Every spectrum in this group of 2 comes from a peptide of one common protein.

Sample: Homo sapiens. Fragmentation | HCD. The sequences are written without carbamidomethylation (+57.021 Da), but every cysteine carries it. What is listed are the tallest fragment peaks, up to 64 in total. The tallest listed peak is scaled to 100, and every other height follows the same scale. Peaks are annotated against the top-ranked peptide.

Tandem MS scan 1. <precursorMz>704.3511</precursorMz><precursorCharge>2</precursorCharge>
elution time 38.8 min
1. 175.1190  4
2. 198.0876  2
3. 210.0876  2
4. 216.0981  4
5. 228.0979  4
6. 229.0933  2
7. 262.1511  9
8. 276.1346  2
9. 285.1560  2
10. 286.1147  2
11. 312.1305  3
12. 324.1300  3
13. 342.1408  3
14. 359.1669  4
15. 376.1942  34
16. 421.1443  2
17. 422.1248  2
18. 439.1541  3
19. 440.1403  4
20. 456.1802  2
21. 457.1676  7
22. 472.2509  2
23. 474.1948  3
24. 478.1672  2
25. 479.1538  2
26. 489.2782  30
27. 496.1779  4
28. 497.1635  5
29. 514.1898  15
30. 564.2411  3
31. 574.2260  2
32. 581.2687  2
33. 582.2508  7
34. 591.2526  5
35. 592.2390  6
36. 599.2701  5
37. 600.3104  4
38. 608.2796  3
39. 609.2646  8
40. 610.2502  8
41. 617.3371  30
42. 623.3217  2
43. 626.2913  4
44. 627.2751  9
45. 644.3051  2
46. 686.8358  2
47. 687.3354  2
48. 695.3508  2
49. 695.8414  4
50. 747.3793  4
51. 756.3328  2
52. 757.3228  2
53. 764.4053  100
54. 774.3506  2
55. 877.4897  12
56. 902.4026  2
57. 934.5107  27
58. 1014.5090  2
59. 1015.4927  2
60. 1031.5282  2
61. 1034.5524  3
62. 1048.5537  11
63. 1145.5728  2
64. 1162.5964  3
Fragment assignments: 175.12 = y1 +R, 262.15 = y2 +S, 376.19 = y3 +N, 489.28 = y4 +I, 617.34 = y5 +Q, 764.41 = y6 +F, 877.49 = y7 +I, 934.51 = y8 +G, 1048.55 = y9 +N, 1162.60 = y10 +N, 474.19 = b5, 644.31 = b7 +GI, 359.17 = y3-NH3, 472.25 = y4-NH3, 600.31 = y5-NH3, 747.38 = y6-NH3, 1031.53 = y9-NH3, 1145.57 = y10-NH3, 623.32 = y11-H2O(2+), 228.10 = b3-H2O, 342.14 = b4-H2O, 456.18 = b5-H2O, 457.17 = b5-NH3, 514.19 = b6-NH3, 626.29 = b7-H2O, 627.28 = b7-NH3, 902.40 = b9-NH3, 1014.51 = b10-H2O, 1015.49 = b10-NH3, 695.35 = p-H2O(2+), 695.84 = p-NH3(2+), 198.09 = internal TN-H2O, 216.10 = internal TN, 229.09 = internal NN, 276.13 = internal FQ, 285.16 = internal NGI, 286.11 = internal NNG
Candidate peptides:
1. GSTNNGIFQINSR - secure, 99%

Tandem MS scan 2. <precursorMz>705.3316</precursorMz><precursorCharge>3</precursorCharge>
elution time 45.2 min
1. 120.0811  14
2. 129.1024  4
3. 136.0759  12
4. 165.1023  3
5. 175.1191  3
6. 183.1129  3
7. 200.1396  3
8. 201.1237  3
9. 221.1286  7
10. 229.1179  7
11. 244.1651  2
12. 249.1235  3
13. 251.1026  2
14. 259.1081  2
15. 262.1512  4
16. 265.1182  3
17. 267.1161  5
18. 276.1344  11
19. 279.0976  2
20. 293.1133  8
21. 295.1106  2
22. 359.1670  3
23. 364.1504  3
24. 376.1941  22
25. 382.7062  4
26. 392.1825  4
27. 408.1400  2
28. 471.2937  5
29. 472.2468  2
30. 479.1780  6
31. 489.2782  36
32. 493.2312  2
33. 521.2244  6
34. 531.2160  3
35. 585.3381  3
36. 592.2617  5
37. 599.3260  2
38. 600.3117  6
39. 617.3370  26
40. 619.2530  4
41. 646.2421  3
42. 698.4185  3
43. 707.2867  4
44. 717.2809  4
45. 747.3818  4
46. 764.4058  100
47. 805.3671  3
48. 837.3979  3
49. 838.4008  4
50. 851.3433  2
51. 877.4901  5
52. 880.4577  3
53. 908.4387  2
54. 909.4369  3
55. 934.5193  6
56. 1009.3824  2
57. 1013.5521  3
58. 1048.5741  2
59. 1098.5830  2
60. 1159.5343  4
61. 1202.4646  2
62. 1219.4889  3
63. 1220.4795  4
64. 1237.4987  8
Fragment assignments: 175.12 = y1 +R, 262.15 = y2 +S, 376.19 = y3 +N, 489.28 = y4 +I, 617.34 = y5 +Q, 764.41 = y6 +F, 382.71 = y6(2+), 877.49 = y7 +I, 934.52 = y8 +G, 229.12 = b2 +LD, 392.18 = b3 +Y, 521.22 = b4 +E, 592.26 = b5 +A, 707.29 = b6 +D, 851.34 = b8 +GS, 1237.50 = b12, 359.17 = y3-NH3, 472.25 = y4-NH3, 599.33 = y5-H2O, 600.31 = y5-NH3, 747.38 = y6-NH3, 1219.49 = b12-H2O, 1220.48 = b12-NH3, 201.12 = a2, 493.23 = a4, 251.10 = internal DY-CO, 265.12 = internal YE-CO, 276.13 = internal FQ, 279.10 = internal DY, 293.11 = internal YE, 364.15 = internal YEA, 408.14 = internal DYE, 479.18 = internal DYEA, 120.08 = F immonium, 136.08 = Y immonium
Candidate peptides:
1. LDYEADGSTNNGIFQINSR - secure, 99%

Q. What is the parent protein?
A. Sperm acrosome membrane-associated protein 3 (SPACA3, Q8IXA5).

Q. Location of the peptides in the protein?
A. LDYEADGSTNNGIFQINSR (130-148), GSTNNGIFQINSR (136-148).

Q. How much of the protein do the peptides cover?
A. Coverage 9% (19/215 residues).